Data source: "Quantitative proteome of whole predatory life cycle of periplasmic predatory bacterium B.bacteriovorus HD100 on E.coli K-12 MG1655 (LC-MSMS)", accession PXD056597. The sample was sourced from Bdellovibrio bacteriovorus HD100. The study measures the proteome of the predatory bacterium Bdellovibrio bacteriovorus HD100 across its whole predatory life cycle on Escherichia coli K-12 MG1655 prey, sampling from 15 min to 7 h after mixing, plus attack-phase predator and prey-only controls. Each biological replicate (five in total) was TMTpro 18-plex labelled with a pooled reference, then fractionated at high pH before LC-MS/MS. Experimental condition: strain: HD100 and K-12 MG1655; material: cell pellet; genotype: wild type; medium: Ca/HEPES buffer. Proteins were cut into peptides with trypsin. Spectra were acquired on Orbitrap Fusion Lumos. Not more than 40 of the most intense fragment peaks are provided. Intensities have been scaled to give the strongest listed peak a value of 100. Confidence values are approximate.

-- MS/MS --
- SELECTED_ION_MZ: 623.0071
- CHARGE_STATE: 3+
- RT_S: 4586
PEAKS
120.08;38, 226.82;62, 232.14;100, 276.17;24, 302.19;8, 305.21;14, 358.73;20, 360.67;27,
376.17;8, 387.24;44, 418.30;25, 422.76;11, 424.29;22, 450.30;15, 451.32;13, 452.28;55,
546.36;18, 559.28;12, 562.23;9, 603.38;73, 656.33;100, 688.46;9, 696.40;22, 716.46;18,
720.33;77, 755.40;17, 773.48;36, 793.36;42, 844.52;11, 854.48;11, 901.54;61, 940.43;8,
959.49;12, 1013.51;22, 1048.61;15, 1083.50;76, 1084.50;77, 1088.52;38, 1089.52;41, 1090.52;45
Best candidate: [TMTpro]-IQGLGAGFVPSVM[Oxidation]DR
Reliability: confident, 99%
Modifications: a TMTpro tag on the N-terminus and oxidation on M13; Monoisotopic mass: 1865.9994 Da; Explained intensity: 42%; Bond coverage: 9 of 14; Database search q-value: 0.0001; Source protein: cysteine synthase (Bd1710, Q6MMC6); Species: Bdellovibrio bacteriovorus; Measured neutral mass: 1865.999 Da; Stretches of unproven order: P10-R15
Fragment ions: imm(F) (120.08), intact tag (305.21), y6(2+) (360.67), b1 (418.30), b2 (546.36), y5-64 (559.28), b3 (603.38), y6-64 (656.33), a4 (688.46), b4 (716.46), y6 (720.33), y7-64 (755.40), b5 (773.48), b6 (844.52), b7 (901.54), y9-64 (959.49), b8 (1048.61)